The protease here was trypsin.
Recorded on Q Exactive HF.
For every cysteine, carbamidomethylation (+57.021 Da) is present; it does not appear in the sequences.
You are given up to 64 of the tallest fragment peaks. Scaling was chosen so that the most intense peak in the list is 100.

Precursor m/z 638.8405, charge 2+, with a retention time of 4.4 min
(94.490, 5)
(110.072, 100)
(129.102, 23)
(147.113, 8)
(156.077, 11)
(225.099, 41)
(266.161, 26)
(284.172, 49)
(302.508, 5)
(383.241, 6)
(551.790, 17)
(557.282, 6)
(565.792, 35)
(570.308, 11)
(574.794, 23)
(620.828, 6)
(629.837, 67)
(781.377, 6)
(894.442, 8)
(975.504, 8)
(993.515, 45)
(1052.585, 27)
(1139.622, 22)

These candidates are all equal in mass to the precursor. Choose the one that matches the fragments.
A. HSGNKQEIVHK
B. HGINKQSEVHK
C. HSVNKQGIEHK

HSGNKQEIVHK, labeled A. Match counts for b and y ions: 10 for A, 8 for B and 8 for C.

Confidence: 99%
Annotation: 147.113 y1, 284.172 y2, 383.241 y3, 1052.585 y9, 1139.622 y10, 570.308 y10^2+, 225.099 b2, 894.442 b8, 993.515 b9, 565.792 b10^2+, 129.102 y1-H2O, 266.161 y2-H2O, 975.504 b9-H2O, 557.282 b10-NH3^2+, 629.837 prec-H2O^2+, 110.072 Imm-H